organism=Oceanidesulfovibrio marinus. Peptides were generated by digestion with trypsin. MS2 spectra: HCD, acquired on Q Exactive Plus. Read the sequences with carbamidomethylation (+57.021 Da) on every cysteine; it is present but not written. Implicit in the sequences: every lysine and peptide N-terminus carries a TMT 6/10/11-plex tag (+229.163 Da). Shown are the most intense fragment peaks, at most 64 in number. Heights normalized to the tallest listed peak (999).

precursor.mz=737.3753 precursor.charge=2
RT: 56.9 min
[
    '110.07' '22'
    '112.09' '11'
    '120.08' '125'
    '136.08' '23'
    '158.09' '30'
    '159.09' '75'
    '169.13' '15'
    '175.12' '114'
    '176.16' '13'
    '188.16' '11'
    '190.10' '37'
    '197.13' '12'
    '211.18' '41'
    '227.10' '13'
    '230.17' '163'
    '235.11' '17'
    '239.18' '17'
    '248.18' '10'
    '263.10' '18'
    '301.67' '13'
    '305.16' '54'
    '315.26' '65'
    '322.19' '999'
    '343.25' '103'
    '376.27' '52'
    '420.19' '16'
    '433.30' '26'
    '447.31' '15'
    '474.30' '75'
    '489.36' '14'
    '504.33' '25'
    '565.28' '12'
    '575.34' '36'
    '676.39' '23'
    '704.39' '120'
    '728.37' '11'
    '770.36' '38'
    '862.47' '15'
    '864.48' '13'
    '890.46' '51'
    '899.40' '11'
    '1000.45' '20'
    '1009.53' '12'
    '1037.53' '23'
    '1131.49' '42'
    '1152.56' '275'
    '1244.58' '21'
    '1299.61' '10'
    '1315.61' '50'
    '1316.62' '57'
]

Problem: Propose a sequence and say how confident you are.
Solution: LMTEWFDFR
Est. probability: 99%

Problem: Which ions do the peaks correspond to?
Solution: 112.09 = immonium R-NH3, 120.08 = immonium F, 158.09 = y1-NH3, 159.09 = immonium W, 175.12 = y1, 230.17 = tag ion, 235.11 = int FD-CO, 263.10 = int FD, 305.16 = y2-NH3, 315.26 = a1, 322.19 = y2, 343.25 = b1, 420.19 = y3-NH3, 474.30 = b2, 575.34 = b3, 676.39 = a4, 704.39 = b4, 728.37 = p-H2O(2+), 770.36 = y5, 862.47 = a5, 890.46 = b5, 899.40 = y6, 1000.45 = y7, 1009.53 = a6, 1037.53 = b6, 1131.49 = y8, 1152.56 = b7

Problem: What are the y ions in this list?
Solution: y1, y2, y5, y6, y7 and y8.